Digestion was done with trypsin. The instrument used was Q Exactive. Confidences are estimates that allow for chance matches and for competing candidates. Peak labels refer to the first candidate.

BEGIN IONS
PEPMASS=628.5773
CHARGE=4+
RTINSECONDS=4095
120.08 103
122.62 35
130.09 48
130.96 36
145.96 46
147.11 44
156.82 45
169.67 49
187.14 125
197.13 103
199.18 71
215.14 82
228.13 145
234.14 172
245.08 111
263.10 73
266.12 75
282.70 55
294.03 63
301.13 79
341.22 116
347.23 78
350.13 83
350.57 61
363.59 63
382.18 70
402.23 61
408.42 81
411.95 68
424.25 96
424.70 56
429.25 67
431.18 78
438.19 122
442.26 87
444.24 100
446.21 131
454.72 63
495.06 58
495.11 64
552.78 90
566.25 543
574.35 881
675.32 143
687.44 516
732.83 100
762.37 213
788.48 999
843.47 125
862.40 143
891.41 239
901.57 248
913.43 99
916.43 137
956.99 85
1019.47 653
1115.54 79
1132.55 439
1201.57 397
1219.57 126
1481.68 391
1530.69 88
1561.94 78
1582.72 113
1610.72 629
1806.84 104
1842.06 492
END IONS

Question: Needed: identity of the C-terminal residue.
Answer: Lysine (K)

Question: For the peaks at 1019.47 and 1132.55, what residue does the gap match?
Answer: The gap is 113.08, which matches leucine or isoleucine (L/I), residue mass 113.08.

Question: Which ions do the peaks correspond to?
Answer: 147.11 [y1], 234.14 [y2], 347.23 [y3], 574.35 [y5], 687.44 [y6], 788.48 [y7], 901.57 [y8], 301.13 [b2], 438.19 [b3], 566.25 [b4], 762.37 [b6], 891.41 [b7], 446.21 [b7++], 1019.47 [b8], 1132.55 [b9], 1219.57 [b10], 1481.68 [b12], 1610.72 [b13], 862.40 [b14++], 130.09 [y1-NH3], 444.24 [y4-NH3], 1201.57 [b10-H2O], 732.83 [b12-NH3++], 1806.84 [b15-H2O], 1582.72 [a13], 187.14 [int. LT-CO], 197.13 [int. PV], 215.14 [int. LT], 228.13 [int. IN], 245.08 [int. DE], 263.10 [int. FD], 266.12 [int. HQ], 341.22 [int. LIN], 350.13 [int. SFD], 442.26 [int. TLIN], 120.08 [imm(F)]

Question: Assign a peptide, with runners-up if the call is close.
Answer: YHHQPVEQLSFDELTLINLSK
Certainty: 0.99

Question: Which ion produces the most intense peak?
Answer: Identity of m/z 788.48: y7 - the last 7 residues (TLINLSK), charge 1+.

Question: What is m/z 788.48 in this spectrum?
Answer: m/z 788.48 is identified as y7, representing the last 7 residues (TLINLSK), charge 1+.